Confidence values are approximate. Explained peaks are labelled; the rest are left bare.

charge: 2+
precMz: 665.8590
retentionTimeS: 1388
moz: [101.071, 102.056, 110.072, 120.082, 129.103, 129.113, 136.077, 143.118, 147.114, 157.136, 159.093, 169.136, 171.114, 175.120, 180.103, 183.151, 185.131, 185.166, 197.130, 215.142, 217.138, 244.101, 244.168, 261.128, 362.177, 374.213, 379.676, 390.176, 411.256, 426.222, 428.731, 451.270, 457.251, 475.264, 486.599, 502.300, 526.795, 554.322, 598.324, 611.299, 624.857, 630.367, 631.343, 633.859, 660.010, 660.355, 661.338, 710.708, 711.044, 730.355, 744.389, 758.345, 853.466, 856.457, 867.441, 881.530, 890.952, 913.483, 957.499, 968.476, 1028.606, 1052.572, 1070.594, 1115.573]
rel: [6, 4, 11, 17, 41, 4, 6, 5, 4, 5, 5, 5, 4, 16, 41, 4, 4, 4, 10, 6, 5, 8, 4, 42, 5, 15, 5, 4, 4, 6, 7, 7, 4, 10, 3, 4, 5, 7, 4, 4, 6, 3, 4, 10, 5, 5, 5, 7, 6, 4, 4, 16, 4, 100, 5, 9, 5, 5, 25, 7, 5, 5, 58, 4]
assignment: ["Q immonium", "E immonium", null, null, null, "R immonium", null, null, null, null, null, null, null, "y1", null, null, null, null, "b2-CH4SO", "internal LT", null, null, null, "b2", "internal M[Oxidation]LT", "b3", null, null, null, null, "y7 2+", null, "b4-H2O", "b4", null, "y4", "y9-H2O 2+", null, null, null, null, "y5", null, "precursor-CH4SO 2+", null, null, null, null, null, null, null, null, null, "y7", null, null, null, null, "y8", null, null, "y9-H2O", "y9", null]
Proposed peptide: LM[Oxidation]LTPEQVVER (0.99)
Precursor error: +5.4 ppm
Intensity explained: 51%
From protein: 2-isopropylmalate synthase (leuA, A0A8S0XXB5)
Position in protein: 110-120
Protein's organism: Acididesulfobacillus acetoxydans
Order taken from the database: L1-M2, P5-E6, V8-E10

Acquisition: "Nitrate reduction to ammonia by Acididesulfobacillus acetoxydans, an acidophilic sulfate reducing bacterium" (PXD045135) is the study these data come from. The sample was prepared from Acididesulfobacillus acetoxydans. Recorded for this sample: strain: DSM 29876; material: cells; medium: anoxic basal medium with glycerol and yeast extract; time: mid-exponential phase; treatment: sulfate as electron acceptor (20 mM sulfate). The proteins had been digested by trypsin. MS2 spectra: HCD, acquired on Orbitrap Exploris 480.